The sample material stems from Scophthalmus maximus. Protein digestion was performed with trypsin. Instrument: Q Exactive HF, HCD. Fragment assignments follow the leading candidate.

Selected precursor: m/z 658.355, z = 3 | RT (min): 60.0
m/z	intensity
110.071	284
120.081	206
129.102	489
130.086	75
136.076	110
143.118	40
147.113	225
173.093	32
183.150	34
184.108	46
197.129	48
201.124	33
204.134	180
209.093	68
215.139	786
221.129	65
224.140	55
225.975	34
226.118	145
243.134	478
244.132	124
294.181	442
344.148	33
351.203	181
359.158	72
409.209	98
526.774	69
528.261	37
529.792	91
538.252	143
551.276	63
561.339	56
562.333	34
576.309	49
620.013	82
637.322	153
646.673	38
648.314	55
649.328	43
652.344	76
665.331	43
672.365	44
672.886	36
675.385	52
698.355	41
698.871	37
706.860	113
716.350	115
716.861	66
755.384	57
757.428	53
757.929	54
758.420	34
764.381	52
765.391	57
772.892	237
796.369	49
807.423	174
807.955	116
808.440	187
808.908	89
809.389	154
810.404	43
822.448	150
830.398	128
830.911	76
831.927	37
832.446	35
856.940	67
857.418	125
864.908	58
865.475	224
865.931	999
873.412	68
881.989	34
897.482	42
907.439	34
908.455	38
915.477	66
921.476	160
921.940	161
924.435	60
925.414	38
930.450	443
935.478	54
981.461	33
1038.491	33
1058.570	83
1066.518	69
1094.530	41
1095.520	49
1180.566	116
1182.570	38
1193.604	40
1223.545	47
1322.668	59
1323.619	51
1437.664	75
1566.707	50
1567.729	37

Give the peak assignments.
147.113: y1 +K, 204.134: y2 +G, 351.203: y3 +F, 561.339: y5 +PI, 675.385: y6 +N, 822.448: y7 +F, 1058.570: y9 +HV, 529.792: y9++, 672.365: y12++ +ATL, 757.428: y14++ +GL, 807.955: y15++ +T, 865.475: y16++ +D, 620.013: y17+++ +K, 244.132: b2 +DK, 359.158: b3 +D, 915.477: b9, 526.774: b10++ +H, 576.309: b11++ +V, 706.860: b13++ +FN, 755.384: b14++ +P, 129.102: y1-H2O, 130.086: y1-NH3, 856.940: y16-NH3++, 226.118: b2-H2O, 897.482: b9-H2O, 698.355: b13-NH3++, 652.344: p-H2O+++, 110.071: immonium H, 120.081: immonium F, 757.929: y14++ 13C

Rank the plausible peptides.
DKDTGLATLHVFNPIFGK
Conf.: 99%